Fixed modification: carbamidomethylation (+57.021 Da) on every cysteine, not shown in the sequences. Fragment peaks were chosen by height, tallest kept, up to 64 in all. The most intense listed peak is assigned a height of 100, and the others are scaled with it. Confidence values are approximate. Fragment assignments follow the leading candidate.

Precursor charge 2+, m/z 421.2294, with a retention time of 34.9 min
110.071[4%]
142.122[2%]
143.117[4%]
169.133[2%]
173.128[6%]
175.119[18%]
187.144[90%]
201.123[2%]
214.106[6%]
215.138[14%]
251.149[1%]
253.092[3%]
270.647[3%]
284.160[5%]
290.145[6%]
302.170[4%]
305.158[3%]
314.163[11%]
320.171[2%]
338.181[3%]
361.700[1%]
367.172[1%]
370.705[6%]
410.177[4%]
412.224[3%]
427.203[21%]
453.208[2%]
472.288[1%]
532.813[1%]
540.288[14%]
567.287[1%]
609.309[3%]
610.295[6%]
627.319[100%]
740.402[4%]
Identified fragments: {"627.32": "y5+", "187.14": "a2+", "427.20": "y3+", "175.12": "y1+", "540.29": "y4+", "215.14": "b2+", "314.16": "y5++", "370.71": "y6++", "173.13": "internal-LS-CO", "290.15": "y2+", "610.30": "y5-NH3+", "284.16": "b3-H2O+", "740.40": "y6+", "410.18": "y3-NH3+", "302.17": "b3+", "110.07": "imm(H)", "609.31": "y5-H2O+", "338.18": "internal-SLH", "270.65": "y4++", "305.16": "y5-H2O++", "253.09": "internal-HD", "412.22": "prec-H2O++", "201.12": "internal-LS", "453.21": "internal-SLHD", "320.17": "internal-SLH-H2O", "361.70": "y6-H2O++", "251.15": "internal-LH"}
Match: TLSLHDR
Est. probability: 99%
Mods: none | Mass error: -1.3 ppm | Backbone bonds with an ion: 6 of 6 | From protein: WD repeat-containing protein 20 (WDR20, Q8TBZ3) | Residues the ladder does not order: none

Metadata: Sample: Homo sapiens. Peptide fragmentation: HCD.